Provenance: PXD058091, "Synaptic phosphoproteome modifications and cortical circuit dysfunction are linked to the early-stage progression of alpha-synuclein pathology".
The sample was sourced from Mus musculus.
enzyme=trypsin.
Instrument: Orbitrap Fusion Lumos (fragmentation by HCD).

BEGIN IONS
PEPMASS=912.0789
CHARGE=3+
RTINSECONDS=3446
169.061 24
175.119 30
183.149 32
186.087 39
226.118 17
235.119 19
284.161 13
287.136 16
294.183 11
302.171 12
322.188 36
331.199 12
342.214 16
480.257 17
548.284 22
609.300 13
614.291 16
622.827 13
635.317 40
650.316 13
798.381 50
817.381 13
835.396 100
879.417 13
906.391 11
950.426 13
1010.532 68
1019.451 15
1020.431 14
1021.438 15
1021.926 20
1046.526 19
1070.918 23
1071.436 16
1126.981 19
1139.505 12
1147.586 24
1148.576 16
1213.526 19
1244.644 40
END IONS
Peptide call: KNVTES(ph)SSFSGGDNPHVLYSPEFR, doubtful, 20%; else KNVTESSSFS(ph)GGDNPHVLYSPEFR, doubtful, 20%; else KNVTESS(ph)SFSGGDNPHVLYSPEFR, doubtful, 20%; else KNVTESSS(ph)FSGGDNPHVLYSPEFR, doubtful, 15%
Neutral mass: 2733.215 Da
Peak labels under the best match:
1010.532 y(8)
798.381 y(6)
1244.644 y(10)
635.317 y(5)
322.188 y(2)
175.119 y(1)
1147.586 y(9)
548.284 y(4)
235.119 PH internal
226.118 y(3)²⁺
342.214 b(3)
622.827 y(10)²⁺
879.417 parent-H3PO4³⁺
906.391 parent-NH3³⁺